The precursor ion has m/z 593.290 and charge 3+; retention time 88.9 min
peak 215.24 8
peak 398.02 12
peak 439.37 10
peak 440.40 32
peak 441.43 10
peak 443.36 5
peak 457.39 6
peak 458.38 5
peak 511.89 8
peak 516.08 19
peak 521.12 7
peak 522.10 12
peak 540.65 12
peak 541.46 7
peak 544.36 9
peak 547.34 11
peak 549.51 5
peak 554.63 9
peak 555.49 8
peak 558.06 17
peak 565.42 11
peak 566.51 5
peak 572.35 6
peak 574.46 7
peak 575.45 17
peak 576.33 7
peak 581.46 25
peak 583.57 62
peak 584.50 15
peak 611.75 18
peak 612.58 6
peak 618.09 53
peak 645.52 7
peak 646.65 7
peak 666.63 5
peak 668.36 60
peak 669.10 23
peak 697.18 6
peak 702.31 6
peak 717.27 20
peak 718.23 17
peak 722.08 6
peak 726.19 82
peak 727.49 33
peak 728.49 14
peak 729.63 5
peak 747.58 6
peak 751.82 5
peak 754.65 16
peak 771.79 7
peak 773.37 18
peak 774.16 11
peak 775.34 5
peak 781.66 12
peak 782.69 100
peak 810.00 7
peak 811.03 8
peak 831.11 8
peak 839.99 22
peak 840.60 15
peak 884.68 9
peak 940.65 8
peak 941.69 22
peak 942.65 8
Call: VDIDTPDIDIH[Carbamidomethyl]GPEGK (unlikely); or VDIDTPDIDIHGPE[Carbamidomethyl]GK (unlikely); or VDIDTPDID[Carbamidomethyl]IHGPEGK (unlikely)
Same sequence; the site is what is uncertain.
Assignments for the first candidate:
y14^2: 782.69
y13^2: 726.19
y12^2: 668.36
y11^2: 618.09
y15^2: 839.99
y14^3: 522.10
b5: 544.36
y9^2: 511.89
b2: 215.24
b4: 443.36
b10^2: 549.51

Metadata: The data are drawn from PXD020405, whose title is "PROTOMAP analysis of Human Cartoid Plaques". Sample organism: Homo sapiens. Sample conditions: material: carotid atherosclerotic plaque tissue; clinical group: carotid atherosclerosis; method: SDS-PAGE in-gel tryptic digest, label-free LC-MS/MS; fraction: gel band 1. The digesting enzyme was trypsin. MS/MS fragmentation: CID. Expect fragment mass errors of up to 0.5 m/z.